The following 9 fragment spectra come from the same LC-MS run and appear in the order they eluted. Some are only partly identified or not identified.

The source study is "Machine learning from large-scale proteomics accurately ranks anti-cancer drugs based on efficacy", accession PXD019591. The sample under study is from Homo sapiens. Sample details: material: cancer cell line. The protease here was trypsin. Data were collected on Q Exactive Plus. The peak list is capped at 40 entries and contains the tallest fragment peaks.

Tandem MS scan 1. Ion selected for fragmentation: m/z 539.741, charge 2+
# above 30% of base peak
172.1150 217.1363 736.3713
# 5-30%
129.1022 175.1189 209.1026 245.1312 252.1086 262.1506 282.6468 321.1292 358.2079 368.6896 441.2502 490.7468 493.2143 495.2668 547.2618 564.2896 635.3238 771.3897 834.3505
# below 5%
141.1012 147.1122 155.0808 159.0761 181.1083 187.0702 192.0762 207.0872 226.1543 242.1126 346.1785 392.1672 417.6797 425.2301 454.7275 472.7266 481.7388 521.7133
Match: MITAS[+79.9663]HNPK (secure)
Bond coverage: 5 of 8; Protein match: Phosphopentomutase (PGM2, Q96G03); Measured neutral mass: 1077.467 Da; Termini: one end was not made by the enzyme
Ions assigned:
ion	m/z
y1-H2O	129.1022
y1	147.1122
a2	217.1363
y2-H2O	226.1543
b2	245.1312
int HN	252.1086
y5-H3PO4^2	282.6468
b3	346.1785
y3	358.2079
y7-H3PO4^2	368.6896
y7^2	417.6797
y8-H3PO4^2	425.2301
parent-H3PO4^2	490.7468
y4	495.2668
y5-H3PO4	564.2896
y6-H3PO4	635.3238
y7-H3PO4	736.3713
y7	834.3505

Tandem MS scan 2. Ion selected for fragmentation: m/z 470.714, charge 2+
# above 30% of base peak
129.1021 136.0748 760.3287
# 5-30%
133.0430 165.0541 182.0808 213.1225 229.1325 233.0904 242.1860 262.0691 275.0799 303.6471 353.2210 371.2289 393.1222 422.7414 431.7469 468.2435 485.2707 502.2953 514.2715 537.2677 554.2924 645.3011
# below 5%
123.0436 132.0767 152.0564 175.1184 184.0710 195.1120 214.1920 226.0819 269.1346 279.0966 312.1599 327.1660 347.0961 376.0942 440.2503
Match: KLENC[+57.0215]NY (probable) or KIENC[+57.0215]NY (outside chance)
The sequence fits with Ile and with Leu.
Bond coverage: 5 of 6; Measured neutral mass: 939.413 Da
Ions assigned (top candidate):
ion	m/z
immonium C(cam)	133.0430
immonium Y	136.0748
y1	182.0808
a2	214.1920
b2	242.1860
int NC[+57.0215]	275.0799
y2-NH3	279.0966
b3-H2O	353.2210
b3	371.2289
b4-NH3	468.2435
b4	485.2707
b5	645.3011

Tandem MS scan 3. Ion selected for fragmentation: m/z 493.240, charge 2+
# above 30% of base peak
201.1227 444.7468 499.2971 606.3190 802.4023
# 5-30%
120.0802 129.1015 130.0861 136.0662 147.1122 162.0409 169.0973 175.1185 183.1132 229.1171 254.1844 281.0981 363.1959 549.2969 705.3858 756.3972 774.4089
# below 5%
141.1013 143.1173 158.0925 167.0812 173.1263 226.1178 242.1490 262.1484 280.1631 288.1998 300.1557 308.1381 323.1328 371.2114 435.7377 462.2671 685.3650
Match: LS[+79.9663]VGSVTSR (secure)
Bond coverage: 7 of 8; Protein match: Transcription initiation factor TFIID subunit 9 (TAF9, Q16594); Measured neutral mass: 984.465 Da
Ions assigned:
ion	m/z
y1-NH3	158.0925
y1	175.1185
b2-H3PO4	183.1132
y2	262.1484
y3	363.1959
y4	462.2671
y5	549.2969
y6	606.3190
y7	705.3858
y8-H3PO4	774.4089

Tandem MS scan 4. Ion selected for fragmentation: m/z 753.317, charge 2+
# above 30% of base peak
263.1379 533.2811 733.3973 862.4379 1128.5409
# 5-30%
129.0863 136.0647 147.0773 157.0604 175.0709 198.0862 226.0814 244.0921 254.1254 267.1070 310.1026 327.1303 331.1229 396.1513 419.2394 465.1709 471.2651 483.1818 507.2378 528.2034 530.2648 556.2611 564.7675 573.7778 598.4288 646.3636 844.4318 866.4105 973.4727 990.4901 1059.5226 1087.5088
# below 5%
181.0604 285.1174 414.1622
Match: SSSSS[+79.9663]QESLNRPF (probable)
Bond coverage: 8 of 12; Protein match: CLIP-associating protein 2 (CLASP2, O75122); Measured neutral mass: 1504.619 Da; Termini: one end was not made by the enzyme
Ions assigned:
ion	m/z
a2	147.0773
b2-H2O	157.0604
b2	175.0709
b3-H2O	244.0921
y2	263.1379
b4-H2O	331.1229
y3	419.2394
int SLNR	471.2651
y9-H3PO4^2	530.2648
y4	533.2811
y10-H3PO4^2	573.7778
y5	646.3636
y6	733.3973
y7-H2O	844.4318
y7	862.4379
y8-NH3	973.4727
y8	990.4901
y9-H3PO4	1059.5226

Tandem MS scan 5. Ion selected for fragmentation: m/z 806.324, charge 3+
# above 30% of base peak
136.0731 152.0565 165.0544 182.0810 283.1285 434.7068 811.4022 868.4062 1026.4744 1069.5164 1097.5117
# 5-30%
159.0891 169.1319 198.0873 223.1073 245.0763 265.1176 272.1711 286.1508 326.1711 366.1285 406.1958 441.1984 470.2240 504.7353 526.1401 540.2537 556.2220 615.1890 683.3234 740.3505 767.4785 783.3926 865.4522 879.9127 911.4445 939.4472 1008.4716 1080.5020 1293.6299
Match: REPGGWGAGASAPVEDDS[+79.9663]DAETY (secure)
Bond coverage: 11 of 22; Protein match: Cell death regulator Aven (AVEN, Q9NQS1); Measured neutral mass: 2415.950 Da; Termini: one end was not made by the enzyme
Ions assigned:
ion	m/z
immonium Y	136.0731
immonium W	159.0891
y1	182.0810
int ED	245.0763
y2-H2O	265.1176
y2	283.1285
b2	286.1508
int PVE	326.1711
b8^2	406.1958
b9^2	434.7068
int PVED	441.1984
b10^2	470.2240
b11-H2O^2	504.7353
b12-H2O^2	540.2537
int PVEDD	556.2220
b6	683.3234
b7	740.3505
b9	868.4062
a10	911.4445
b10	939.4472
b11-H2O	1008.4716
b11	1026.4744
a12	1069.5164
b12	1097.5117
b14	1293.6299

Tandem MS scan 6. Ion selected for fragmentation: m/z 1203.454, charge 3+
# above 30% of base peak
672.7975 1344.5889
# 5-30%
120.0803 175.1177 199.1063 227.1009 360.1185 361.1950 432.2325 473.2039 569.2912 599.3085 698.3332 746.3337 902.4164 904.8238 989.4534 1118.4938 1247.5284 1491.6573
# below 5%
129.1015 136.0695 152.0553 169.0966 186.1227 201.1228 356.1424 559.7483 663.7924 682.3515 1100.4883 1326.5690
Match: GKGNIETS[+79.9663]S[+79.9663]EDEDDT[+79.9663]ADLFPEESGFEHAWR (outside chance) or GKGNIET[+79.9663]S[+79.9663]S[+79.9663]EDEDDTADLFPEESGFEHAWR (outside chance) or GKGNIET[+79.9663]S[+79.9663]SEDEDDT[+79.9663]ADLFPEESGFEHAWR (outside chance) or GKGNIET[+79.9663]SS[+79.9663]EDEDDT[+79.9663]ADLFPEESGFEHAWR (outside chance)
Same sequence; the site is what is uncertain.
Protein match: ESF1 homolog (ESF1, Q9H501); Measured neutral mass: 3607.340 Da
Ions assigned (top candidate):
ion	m/z
immonium F	120.0803
b2-NH3	169.0966
y1	175.1177
b2	186.1227
int PE-CO	199.1063
int PE	227.1009
int PEE	356.1424
y2	361.1950
y3	432.2325
y9^2	559.7483
y4	569.2912
b6	599.3085
y11-H2O^2	663.7924
y11^2	672.7975
b7-H2O	682.3515
y5	698.3332
y12^2	746.3337
y7	902.4164
y8	989.4534
y9-H2O	1100.4883
y9	1118.4938
y10	1247.5284
y11-H2O	1326.5690
y11	1344.5889
y12	1491.6573

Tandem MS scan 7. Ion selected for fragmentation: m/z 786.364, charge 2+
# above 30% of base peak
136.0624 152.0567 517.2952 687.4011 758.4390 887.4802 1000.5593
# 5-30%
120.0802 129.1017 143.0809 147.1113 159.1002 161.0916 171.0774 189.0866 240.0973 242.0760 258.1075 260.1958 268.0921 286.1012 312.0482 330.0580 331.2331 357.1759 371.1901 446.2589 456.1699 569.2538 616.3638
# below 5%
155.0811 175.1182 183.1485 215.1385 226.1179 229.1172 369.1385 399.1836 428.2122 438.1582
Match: STS[+79.9663]TDLEAAVADALK (favoured) or STST[+79.9663]DLEAAVADALK (outside chance)
Same sequence; the site is what is uncertain.
Protein match: CLIP-associating protein 1 (CLASP1, Q7Z460); Measured neutral mass: 1570.713 Da
Ions assigned (top candidate):
ion	m/z
y1-H2O	129.1017
int AA	143.0809
y1	147.1113
a2	161.0916
b2-H2O	171.0774
b2	189.0866
int DL	229.1172
b3-H3PO4	258.1075
y2	260.1958
y3	331.2331
int AVAD	357.1759
int EAAV	371.1901
y4	446.2589
y5	517.2952
y6	616.3638
y7	687.4011
y8	758.4390
y9	887.4802
y10	1000.5593

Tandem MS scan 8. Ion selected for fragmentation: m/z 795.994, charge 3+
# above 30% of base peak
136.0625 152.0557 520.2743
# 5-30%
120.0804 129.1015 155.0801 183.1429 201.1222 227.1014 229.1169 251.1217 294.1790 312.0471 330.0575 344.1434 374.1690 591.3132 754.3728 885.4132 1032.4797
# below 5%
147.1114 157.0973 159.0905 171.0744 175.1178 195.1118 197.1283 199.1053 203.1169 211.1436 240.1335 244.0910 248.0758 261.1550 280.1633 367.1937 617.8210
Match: LDDMDGSQDS[+79.9663]PIFMYAPEFK (favoured) or LDDMDGS[+79.9663]QDSPIFMYAPEFK (outside chance)
Same sequence; the site is what is uncertain.
Protein match: Thioredoxin-interacting protein (TXNIP, Q9H3M7); Measured neutral mass: 2384.960 Da
Ions assigned (top candidate):
ion	m/z
immonium F	120.0804
y1-H2O	129.1015
y1	147.1114
int PE-CO	199.1053
a2	201.1222
int PI	211.1436
int PE	227.1014
b2	229.1169
int QD	244.0910
y2	294.1790
b3	344.1434
int PEF	374.1690
y4	520.2743
y5	591.3132
y6	754.3728
y7	885.4132
y8	1032.4797

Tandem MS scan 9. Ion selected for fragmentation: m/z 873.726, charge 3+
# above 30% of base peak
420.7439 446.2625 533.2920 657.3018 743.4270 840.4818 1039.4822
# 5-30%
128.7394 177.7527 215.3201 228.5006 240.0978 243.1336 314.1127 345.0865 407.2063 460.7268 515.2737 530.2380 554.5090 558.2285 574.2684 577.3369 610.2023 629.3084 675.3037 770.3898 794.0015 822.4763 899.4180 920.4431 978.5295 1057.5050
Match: T[+79.9663]PS[+79.9663]PLVLEGTIEQSS[+79.9663]PPLSPTTK (uncertain) or T[+79.9663]PS[+79.9663]PLVLEGTIEQS[+79.9663]SPPLSPTTK (outside chance)
Same sequence; the site is what is uncertain.
Protein match: Lymphocyte-specific protein 1 (LSP1, P33241); Measured neutral mass: 2618.156 Da
Ions assigned (top candidate):
ion	m/z
int LE	243.1336
y8^2	420.7439
y4	446.2625
y5	533.2920
b5-H3PO4	558.2285
b6-H3PO4	657.3018
y7	743.4270
b7-H3PO4	770.3898
y8-H2O	822.4763
y8	840.4818
b8-H3PO4	899.4180